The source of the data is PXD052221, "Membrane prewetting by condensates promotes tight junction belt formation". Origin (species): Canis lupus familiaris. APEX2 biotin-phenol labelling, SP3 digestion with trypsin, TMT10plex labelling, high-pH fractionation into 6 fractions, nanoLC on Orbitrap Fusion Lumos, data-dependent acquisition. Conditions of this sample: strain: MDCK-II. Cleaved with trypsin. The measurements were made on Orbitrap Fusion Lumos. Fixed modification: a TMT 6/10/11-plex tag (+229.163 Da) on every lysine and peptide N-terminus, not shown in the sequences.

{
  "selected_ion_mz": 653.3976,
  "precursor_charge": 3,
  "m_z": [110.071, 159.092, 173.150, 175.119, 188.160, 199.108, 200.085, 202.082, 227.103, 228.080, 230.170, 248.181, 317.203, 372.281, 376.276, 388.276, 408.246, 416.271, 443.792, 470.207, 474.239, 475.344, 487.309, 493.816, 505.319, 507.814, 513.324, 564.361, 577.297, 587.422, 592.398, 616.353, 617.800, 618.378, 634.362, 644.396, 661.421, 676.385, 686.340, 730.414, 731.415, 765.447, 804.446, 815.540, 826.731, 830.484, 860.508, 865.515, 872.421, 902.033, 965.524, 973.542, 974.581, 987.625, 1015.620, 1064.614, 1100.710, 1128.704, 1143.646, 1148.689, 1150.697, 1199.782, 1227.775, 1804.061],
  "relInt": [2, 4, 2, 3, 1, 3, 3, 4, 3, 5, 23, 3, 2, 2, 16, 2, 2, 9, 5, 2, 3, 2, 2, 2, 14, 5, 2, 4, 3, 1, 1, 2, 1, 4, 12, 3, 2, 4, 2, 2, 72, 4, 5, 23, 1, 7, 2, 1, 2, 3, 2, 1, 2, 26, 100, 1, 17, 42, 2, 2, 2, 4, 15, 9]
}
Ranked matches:
- KLDAEIVPEEK: 99%
Mods: only the fixed ones
Formula: C80[13C]12H155N16[15N]3O26
Precursor error: +0.3 ppm
Fragment assignments:
376.276 → y1
505.319 → y2
634.362 → y3
731.415 → y4
830.484 → y5
1143.646 → y8
815.540 → b3
443.792 → b4^2
1015.620 → b5
1128.704 → b6
1227.775 → b7
487.309 → y2-H2O
616.353 → y3-H2O
987.625 → a5
1100.710 → a6
1199.782 → a7
199.108 → internal PE-CO
227.103 → internal PE
230.170 → intact tag